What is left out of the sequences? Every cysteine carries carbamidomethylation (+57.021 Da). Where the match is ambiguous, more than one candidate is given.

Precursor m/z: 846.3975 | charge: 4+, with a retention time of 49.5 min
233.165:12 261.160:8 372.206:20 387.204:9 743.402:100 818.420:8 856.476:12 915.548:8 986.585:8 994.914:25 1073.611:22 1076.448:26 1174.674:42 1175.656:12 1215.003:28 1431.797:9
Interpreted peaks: y7 at 743.402, y7^2 at 372.206, y8 +L at 856.476, b19^2 at 994.914, b20^2 +Y at 1076.448
Proposed peptide: HVQSSGGTFNGSTHPDYTDYFEVLPSAALER (low)
Observed mass: 3381.561 Da

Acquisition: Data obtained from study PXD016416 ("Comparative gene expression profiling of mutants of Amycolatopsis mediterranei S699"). Taxonomy: Amycolatopsis mediterranei S699. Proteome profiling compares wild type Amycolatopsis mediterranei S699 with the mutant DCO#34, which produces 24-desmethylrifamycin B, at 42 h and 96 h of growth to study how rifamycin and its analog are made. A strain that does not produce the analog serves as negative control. Sample conditions: material: cells. Proteins were subjected to digestion with trypsin. Acquisition was done on Q Exactive.